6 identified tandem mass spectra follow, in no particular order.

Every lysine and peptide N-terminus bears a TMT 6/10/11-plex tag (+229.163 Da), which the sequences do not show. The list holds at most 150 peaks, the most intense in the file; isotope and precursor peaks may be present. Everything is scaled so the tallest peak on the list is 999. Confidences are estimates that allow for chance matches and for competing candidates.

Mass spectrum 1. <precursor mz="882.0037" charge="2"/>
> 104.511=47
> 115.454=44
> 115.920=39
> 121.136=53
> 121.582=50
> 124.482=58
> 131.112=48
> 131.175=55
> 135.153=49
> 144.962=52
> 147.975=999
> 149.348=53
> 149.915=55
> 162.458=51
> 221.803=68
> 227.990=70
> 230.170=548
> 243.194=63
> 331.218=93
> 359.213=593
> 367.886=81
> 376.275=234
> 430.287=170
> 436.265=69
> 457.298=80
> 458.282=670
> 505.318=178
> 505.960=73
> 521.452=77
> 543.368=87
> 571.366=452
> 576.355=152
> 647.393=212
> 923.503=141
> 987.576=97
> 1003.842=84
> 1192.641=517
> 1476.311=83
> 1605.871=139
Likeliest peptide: EVLPTAFEAAEK
Match probability: 0.99
Bond coverage: 9 of 11
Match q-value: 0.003
Protein: Tubulointerstitial nephritis antigen like 1 (TINAGL1, A0A8C0P6B8)
Location: 201-212
Neutral mass: 1761.993 Da
Specificity: one end was not made by the enzyme
Stretches of unproven order: P4-A6
Peak assignments:
m/z 376.275: y1 +K
m/z 505.318: y2 +E
m/z 576.355: y3 +A
m/z 647.393: y4 +A
m/z 923.503: y6 +FE
m/z 1192.641: y9 +PTA
m/z 359.213: b1 +E
m/z 458.282: b2 +V
m/z 571.366: b3 +L
m/z 987.576: b7
m/z 331.218: a1
m/z 430.287: a2
m/z 543.368: a3
m/z 230.170: intact tag

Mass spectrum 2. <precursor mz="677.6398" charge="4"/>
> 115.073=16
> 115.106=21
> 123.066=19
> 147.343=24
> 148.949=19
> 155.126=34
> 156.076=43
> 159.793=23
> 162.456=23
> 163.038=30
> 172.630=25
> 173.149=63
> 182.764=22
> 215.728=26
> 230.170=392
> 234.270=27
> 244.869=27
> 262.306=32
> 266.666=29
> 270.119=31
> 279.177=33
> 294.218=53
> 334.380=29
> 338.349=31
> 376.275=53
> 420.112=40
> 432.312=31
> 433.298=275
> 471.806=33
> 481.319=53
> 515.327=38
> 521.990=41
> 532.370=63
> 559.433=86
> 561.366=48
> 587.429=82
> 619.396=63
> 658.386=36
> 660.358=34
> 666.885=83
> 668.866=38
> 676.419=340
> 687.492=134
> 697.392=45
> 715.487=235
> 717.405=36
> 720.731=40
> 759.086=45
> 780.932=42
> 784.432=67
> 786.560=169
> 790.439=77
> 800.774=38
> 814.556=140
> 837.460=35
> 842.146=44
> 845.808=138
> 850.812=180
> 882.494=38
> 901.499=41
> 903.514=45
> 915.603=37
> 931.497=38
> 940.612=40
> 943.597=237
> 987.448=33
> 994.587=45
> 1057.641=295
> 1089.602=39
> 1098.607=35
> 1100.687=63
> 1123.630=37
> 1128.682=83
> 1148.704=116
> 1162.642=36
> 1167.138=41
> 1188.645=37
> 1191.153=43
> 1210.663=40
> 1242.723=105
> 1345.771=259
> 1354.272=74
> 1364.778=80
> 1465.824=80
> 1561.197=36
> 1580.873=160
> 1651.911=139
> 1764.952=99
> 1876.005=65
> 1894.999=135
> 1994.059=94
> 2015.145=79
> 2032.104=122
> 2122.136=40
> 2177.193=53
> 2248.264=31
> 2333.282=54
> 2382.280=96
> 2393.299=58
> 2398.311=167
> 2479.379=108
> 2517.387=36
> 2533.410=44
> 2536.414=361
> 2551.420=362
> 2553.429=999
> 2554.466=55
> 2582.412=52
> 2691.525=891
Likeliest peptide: KQVENANTSEKN[Deamidated]GSVGK
Match probability: 0.90
Bond coverage: 13 of 16
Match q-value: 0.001
Protein: LIM domain and actin binding 1 (LIMA1, A0A8C0PHB9)
Location: 635-651
Neutral mass: 2706.530 Da
Stretches of unproven order: S9-E10, K11-G13
Peak assignments:
m/z 376.275: y1 +K
m/z 433.298: y2 +G
m/z 532.370: y3 +V
m/z 619.396: y4 +S
m/z 1148.704: y7 +KN[Deamidated]G
m/z 1364.778: y9 +SE
m/z 1465.824: y10 +T
m/z 790.439: y11 2+ +N
m/z 1764.952: y13 +NA
m/z 587.429: b1 +K
m/z 294.218: b1 2+
m/z 715.487: b2 +Q
m/z 814.556: b3 +V
m/z 943.597: b4 +E
m/z 1057.641: b5 +N
m/z 1128.682: b6 +A
m/z 1242.723: b7 +N
m/z 759.086: b15 3+
m/z 559.433: a1
m/z 687.492: a2
m/z 786.560: a3
m/z 915.603: a4
m/z 1100.687: a6
m/z 1354.272: prec 2+
m/z 230.170: intact tag

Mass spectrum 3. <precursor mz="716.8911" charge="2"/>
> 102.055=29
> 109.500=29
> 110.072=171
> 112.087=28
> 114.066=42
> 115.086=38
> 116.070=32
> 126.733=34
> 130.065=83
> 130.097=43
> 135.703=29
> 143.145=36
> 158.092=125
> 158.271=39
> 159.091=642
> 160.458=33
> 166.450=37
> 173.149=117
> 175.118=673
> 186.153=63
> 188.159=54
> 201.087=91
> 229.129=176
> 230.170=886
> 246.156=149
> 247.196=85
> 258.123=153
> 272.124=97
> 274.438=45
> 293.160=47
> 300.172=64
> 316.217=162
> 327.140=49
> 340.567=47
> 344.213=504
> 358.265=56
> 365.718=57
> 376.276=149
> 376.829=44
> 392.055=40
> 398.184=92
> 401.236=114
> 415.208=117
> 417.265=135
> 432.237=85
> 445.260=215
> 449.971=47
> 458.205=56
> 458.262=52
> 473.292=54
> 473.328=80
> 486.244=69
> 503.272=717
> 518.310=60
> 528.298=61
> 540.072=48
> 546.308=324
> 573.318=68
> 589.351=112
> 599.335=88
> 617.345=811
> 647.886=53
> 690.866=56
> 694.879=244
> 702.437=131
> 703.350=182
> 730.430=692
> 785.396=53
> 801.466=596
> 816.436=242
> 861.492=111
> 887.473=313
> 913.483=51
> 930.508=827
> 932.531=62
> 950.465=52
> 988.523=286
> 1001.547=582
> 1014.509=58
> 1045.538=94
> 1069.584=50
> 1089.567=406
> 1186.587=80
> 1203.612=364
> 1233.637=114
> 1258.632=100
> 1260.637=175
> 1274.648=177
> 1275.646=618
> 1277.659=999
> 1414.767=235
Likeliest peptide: NTTAIAEAWAR
Match probability: 0.99
Bond coverage: 10 of 10
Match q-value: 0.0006
Neutral mass: 1431.768 Da
Specificity: one end was not made by the enzyme
Stretches of unproven order: none
Peak assignments:
m/z 175.118: y1 +R
m/z 246.156: y2 +A
m/z 432.237: y3 +W
m/z 503.272: y4 +A
m/z 703.350: y6 +AE
m/z 816.436: y7 +I
m/z 887.473: y8 +A
m/z 988.523: y9 +T
m/z 1089.567: y10 +T
m/z 344.213: b1 +N
m/z 445.260: b2 +T
m/z 546.308: b3 +T
m/z 617.345: b4 +A
m/z 730.430: b5 +I
m/z 801.466: b6 +A
m/z 930.508: b7 +E
m/z 1001.547: b8 +A
m/z 158.092: y1-NH3
m/z 229.129: y2-NH3
m/z 415.208: y3-NH3
m/z 486.244: y4-NH3
m/z 528.298: b3-H2O
m/z 599.335: b4-H2O
m/z 913.483: b7-NH3
m/z 316.217: a1
m/z 417.265: a2
m/z 518.310: a3
m/z 589.351: a4
m/z 702.437: a5
m/z 201.087: internal AE
m/z 258.123: internal AW
m/z 272.124: internal AEA
m/z 458.205: internal AEAW
m/z 102.055: imm(E)
m/z 112.087: imm(R-NH3)
m/z 159.091: imm(W)
m/z 230.170: intact tag

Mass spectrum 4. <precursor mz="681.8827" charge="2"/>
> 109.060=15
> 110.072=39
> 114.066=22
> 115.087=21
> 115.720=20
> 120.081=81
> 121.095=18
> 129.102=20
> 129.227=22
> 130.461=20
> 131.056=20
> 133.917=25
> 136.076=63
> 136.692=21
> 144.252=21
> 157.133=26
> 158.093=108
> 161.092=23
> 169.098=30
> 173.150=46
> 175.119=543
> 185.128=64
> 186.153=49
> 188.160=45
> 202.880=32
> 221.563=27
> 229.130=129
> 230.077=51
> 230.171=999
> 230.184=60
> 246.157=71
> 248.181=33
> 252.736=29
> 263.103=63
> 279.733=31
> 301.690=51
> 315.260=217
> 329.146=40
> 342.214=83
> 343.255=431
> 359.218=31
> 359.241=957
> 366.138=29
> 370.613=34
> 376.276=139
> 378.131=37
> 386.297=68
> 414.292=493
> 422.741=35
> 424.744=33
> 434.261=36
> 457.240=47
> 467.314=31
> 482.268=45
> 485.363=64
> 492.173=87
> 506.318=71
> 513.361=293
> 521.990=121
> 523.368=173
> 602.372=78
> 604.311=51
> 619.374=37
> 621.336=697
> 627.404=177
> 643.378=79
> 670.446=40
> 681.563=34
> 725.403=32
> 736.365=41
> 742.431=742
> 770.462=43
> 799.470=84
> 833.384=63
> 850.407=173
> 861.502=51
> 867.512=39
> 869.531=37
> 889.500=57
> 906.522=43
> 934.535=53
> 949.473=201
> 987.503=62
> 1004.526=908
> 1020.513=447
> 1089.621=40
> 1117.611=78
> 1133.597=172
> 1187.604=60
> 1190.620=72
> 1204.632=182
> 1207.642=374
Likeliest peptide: LAVNDFDLAR
Match probability: 0.99
Bond coverage: 9 of 9
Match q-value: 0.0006
Protein: peptidylprolyl isomerase (FKBP4, E2QWF5)
Location: 364-373
Neutral mass: 1361.751 Da
Specificity: one end was not made by the enzyme
Stretches of unproven order: none
Peak assignments:
m/z 175.119: y1 +R
m/z 246.157: y2 +A
m/z 359.241: y3 +L
m/z 621.336: y5 +FD
m/z 736.365: y6 +D
m/z 850.407: y7 +N
m/z 949.473: y8 +V
m/z 1020.513: y9 +A
m/z 343.255: b1 +L
m/z 414.292: b2 +A
m/z 513.361: b3 +V
m/z 627.404: b4 +N
m/z 742.431: b5 +D
m/z 889.500: b6 +F
m/z 1004.526: b7 +D
m/z 1117.611: b8 +L
m/z 158.093: y1-NH3
m/z 229.130: y2-NH3
m/z 342.214: y3-NH3
m/z 457.240: y4-NH3
m/z 604.311: y5-NH3
m/z 833.384: y7-NH3
m/z 725.403: b5-NH3
m/z 987.503: b7-NH3
m/z 315.260: a1
m/z 386.297: a2
m/z 485.363: a3
m/z 861.502: a6
m/z 1089.621: a8
m/z 157.133: internal LA-CO
m/z 185.128: internal LA
m/z 230.077: internal ND
m/z 263.103: internal DF
m/z 329.146: internal VND
m/z 378.131: internal DFD
m/z 492.173: internal NDFD
m/z 120.081: imm(F)
m/z 230.171: intact tag

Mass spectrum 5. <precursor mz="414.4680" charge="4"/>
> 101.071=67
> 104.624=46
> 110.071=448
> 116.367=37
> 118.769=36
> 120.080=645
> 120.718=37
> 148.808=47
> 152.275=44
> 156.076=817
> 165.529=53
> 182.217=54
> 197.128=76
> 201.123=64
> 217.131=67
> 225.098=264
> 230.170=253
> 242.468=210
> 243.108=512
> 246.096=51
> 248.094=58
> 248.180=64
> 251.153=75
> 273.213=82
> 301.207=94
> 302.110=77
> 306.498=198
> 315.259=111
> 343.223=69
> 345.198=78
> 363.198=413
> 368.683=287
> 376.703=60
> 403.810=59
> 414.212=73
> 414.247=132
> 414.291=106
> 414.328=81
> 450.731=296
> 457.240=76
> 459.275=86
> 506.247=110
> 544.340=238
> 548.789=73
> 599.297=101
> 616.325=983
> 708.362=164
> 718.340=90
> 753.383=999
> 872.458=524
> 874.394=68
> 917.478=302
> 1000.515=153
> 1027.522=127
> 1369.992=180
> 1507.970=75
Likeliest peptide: DRDHFQLGTLSH
Match probability: 0.99
Bond coverage: 8 of 11
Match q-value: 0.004
Protein: AP-3 complex subunit beta-1 (AP3B1, Q7YRF1)
Location: 613-624
Neutral mass: 1653.843 Da
Specificity: one end was not made by the enzyme
Stretches of unproven order: Q6-G8, T9-L10
Peak assignments:
m/z 156.076: y1 +H
m/z 243.108: y2 +S
m/z 457.240: y4 +TL
m/z 345.198: b1 +D
m/z 251.153: b2 2+ +R
m/z 616.325: b3 +D
m/z 753.383: b4 +H
m/z 450.731: b5 2+ +F
m/z 225.098: y2-H2O
m/z 599.297: b3-NH3
m/z 368.683: b4-NH3 2+
m/z 506.247: b6-NH3 2+
m/z 201.123: internal LS
m/z 101.071: imm(Q)
m/z 110.071: imm(H)
m/z 120.080: imm(F)
m/z 230.170: intact tag

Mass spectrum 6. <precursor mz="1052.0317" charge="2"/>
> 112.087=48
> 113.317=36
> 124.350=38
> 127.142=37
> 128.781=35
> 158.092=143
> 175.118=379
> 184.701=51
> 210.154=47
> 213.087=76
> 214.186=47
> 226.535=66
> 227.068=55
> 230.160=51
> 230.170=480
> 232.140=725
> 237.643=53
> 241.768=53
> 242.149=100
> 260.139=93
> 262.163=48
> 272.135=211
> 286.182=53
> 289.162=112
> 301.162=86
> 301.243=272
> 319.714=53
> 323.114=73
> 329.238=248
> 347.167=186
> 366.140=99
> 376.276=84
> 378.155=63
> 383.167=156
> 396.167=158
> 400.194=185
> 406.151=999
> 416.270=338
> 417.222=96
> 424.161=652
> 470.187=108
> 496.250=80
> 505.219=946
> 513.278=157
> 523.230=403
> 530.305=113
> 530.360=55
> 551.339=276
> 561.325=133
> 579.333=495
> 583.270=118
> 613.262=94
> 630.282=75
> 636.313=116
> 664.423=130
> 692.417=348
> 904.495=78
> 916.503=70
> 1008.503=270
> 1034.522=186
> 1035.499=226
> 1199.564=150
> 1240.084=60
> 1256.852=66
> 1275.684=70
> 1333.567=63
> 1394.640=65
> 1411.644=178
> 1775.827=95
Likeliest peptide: VSYIPDEQIAQGPEN[Deamidated]GR
Match probability: 0.99
Bond coverage: 9 of 16
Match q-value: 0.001
Protein: Insulin-like growth factor 2 mRNA-binding protein 1 (IGF2BP1, A0A8C0Q723)
Location: 151-167
Neutral mass: 2102.049 Da
Stretches of unproven order: P5-D6, E7-Q11, G12-E14
Peak assignments:
m/z 175.118: y1 +R
m/z 232.140: y2 +G
m/z 347.167: y3 +N[Deamidated]
m/z 630.282: y6 +GPE
m/z 1199.564: y11
m/z 1411.644: y13 +PD
m/z 329.238: b1 +V
m/z 416.270: b2 +S
m/z 579.333: b3 +Y
m/z 692.417: b4 +I
m/z 904.495: b6 +PD
m/z 158.092: y1-NH3
m/z 613.262: y6-NH3
m/z 561.325: b3-H2O
m/z 301.243: a1
m/z 551.339: a3
m/z 664.423: a4
m/z 470.187: internal PDEQ
m/z 583.270: internal PDEQI
m/z 112.087: imm(R-NH3)
m/z 230.170: intact tag

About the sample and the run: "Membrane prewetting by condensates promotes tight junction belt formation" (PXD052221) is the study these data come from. Species of origin: Canis lupus familiaris. Proteolysis: trypsin. Instrument: Orbitrap Fusion Lumos.